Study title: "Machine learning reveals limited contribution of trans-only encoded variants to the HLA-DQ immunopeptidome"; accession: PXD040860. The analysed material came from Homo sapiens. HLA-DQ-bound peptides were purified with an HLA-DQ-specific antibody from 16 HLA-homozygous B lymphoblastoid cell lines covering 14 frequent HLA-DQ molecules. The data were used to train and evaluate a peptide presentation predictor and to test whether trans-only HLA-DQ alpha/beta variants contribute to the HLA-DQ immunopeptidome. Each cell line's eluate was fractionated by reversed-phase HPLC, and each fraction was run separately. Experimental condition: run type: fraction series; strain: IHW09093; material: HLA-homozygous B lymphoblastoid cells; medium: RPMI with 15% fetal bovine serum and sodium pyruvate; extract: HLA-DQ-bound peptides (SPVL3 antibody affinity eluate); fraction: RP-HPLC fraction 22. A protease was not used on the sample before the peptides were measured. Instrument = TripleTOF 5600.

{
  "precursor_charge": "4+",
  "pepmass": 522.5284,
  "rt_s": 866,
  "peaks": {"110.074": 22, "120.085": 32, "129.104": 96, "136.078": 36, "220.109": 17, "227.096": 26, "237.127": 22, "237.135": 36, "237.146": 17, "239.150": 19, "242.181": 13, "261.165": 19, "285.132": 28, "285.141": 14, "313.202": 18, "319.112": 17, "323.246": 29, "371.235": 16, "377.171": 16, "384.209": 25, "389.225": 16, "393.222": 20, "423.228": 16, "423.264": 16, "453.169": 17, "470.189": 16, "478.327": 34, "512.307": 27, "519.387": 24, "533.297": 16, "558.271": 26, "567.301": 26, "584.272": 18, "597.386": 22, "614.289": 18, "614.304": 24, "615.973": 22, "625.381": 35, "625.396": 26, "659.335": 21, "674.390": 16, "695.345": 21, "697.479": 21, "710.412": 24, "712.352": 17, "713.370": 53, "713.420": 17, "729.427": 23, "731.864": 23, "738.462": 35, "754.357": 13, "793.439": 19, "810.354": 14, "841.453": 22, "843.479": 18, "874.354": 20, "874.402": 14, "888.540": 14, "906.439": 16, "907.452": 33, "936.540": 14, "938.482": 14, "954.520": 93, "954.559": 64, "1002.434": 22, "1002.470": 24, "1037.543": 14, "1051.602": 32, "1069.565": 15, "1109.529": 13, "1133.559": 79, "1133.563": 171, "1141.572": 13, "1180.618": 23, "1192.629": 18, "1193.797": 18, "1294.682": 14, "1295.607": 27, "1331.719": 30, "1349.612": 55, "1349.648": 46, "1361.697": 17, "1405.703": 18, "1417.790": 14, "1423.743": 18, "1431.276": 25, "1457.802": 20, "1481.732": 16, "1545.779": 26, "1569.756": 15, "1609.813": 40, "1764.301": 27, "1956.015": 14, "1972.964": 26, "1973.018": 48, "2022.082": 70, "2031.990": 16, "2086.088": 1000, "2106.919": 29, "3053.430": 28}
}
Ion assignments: {"389.225": "y3 +EKL", "793.439": "y6 +EM(ox)K", "907.452": "y7 +N", "1133.559": "y9 +PE", "567.301": "y9²⁺", "1349.612": "y11 +TD", "731.864": "y12²⁺ +L", "1609.813": "y13 +F", "615.973": "y15³⁺ +VH", "242.181": "b2 +LK", "478.327": "b4 +VH", "625.381": "b5 +F", "313.202": "b5²⁺", "738.462": "b6 +L", "954.559": "b8 +TD", "1051.602": "b9 +P", "1180.618": "b10 +E", "1294.682": "b11 +N", "1423.743": "b12 +E", "712.352": "b12²⁺", "1956.015": "b16", "371.235": "y3-H2O", "729.427": "y6-CH4SO", "1069.565": "y9-CH4SO", "558.271": "y9-H2O²⁺", "1545.779": "y13-CH4SO", "323.246": "b3-H2O", "936.540": "b8-H2O", "1405.703": "b12-H2O", "841.453": "b14-NH3²⁺", "597.386": "a5", "384.209": "int. VHF", "470.189": "int. PENE", "512.307": "int. KVHF", "110.074": "imm. H"}
Potential peptides:
#1 LKVHFLTDPENEM(ox)KEKL, almost certain
Calculated monoisotopic mass: 2086.0769 Da | Precursor mass error: +3.6 ppm | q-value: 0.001 | From protein: Tumor necrosis factor alpha-induced protein 3 (TNFAIP3, P21580) | Location: 286-302 | Taxon: Homo sapiens | Neutral mass: 2086.084 Da | Order not fixed by the main ion series: L1-K2, V3-H4, T7-D8, M13-K14, E15-K16